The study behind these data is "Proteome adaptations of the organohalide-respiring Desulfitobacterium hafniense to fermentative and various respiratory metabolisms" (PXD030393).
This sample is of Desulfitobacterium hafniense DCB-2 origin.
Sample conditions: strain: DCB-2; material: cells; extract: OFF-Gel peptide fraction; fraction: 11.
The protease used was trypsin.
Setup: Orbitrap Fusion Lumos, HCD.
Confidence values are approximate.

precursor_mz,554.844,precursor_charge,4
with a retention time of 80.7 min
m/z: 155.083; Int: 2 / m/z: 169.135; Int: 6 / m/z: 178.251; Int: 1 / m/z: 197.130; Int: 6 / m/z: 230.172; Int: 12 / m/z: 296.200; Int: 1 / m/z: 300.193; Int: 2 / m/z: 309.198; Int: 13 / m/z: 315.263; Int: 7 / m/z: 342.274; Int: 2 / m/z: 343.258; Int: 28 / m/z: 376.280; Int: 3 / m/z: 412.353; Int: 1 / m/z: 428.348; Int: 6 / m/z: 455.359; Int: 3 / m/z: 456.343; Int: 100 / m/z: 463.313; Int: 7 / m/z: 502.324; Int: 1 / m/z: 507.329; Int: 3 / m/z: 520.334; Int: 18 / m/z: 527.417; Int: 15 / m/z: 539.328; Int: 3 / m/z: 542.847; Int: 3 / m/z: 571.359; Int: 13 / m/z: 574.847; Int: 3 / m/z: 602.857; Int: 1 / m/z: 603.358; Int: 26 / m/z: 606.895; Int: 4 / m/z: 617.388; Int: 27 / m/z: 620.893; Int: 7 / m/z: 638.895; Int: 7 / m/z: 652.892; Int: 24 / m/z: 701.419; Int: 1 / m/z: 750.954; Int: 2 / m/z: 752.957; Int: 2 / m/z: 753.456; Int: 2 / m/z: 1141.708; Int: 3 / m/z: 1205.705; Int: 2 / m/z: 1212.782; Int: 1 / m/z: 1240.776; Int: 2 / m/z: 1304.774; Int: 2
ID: (tmt)-K(tmt)TM(ox)IEAGVPVVPGSK(tmt) - 99%
Molecular formula: C91[13C]12H177N20[15N]3O27S
Monoisotopic mass: 2215.3219 Da
Cleavages seen: 10 of 14
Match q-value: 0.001
Neutral mass: 2215.347 Da
Order not shown by the fragments: K1-E5
Ion assignments: 376.280 y1 +K(tmt); 463.313 y2 +S; 520.334 y3 +G; 617.388 y4 +P; 309.198 y4^2; 539.328 b5^2; 574.847 b6^2 +A; 1205.705 b7 +G; 603.358 b7^2; 1304.774 b8 +V; 652.892 b8^2; 701.419 b9^2 +P; 750.954 b10^2 +V; 502.324 y3-H2O; 300.193 y4-H2O^2; 1141.708 b7-CH4SO; 1240.776 b8-CH4SO; 296.200 int VPV; 230.172 whole tag